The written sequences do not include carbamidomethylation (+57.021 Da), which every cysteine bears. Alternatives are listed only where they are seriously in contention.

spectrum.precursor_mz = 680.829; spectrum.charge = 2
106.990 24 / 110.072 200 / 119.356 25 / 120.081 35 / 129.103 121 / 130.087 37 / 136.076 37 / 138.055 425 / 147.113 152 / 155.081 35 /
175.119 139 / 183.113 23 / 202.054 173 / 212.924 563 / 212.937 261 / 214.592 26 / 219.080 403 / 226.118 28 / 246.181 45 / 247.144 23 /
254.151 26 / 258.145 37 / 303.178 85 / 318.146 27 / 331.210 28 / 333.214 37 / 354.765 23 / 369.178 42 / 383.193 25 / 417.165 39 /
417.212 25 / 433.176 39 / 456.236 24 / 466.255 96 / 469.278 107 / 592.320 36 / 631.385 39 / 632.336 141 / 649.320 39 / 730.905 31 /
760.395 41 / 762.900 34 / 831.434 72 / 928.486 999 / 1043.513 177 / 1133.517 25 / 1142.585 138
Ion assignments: 155.081 b2-CH4SO, 175.119 y1, 219.080 b2, 254.151 b3-CH4SO, 303.178 y2, 318.146 b3, 369.178 b4-CH4SO, 383.193 int(VDPA), 433.176 b4, 456.236 y8-NH3++, 632.336 y5, 760.395 y6, 831.434 y7, 928.486 y8, 1043.513 y9, 1142.585 y10
Best match: AM(+15.99)VDPAQTVEQR (secure)
Monoisotopic mass: 1359.6453 Da
Cleavages seen: 8 of 11
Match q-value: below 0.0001
Order not fixed by the main ion series: A1-M2, T8-E10

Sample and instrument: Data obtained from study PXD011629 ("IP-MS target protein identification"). Experimental condition: material: SDS-PAGE gel band of immunoprecipitate; treatment: immunoprecipitation with monoclonal antibody; extract: antibody pull-down, in-gel digest. Enzyme: trypsin. Ions fragmented via HCD.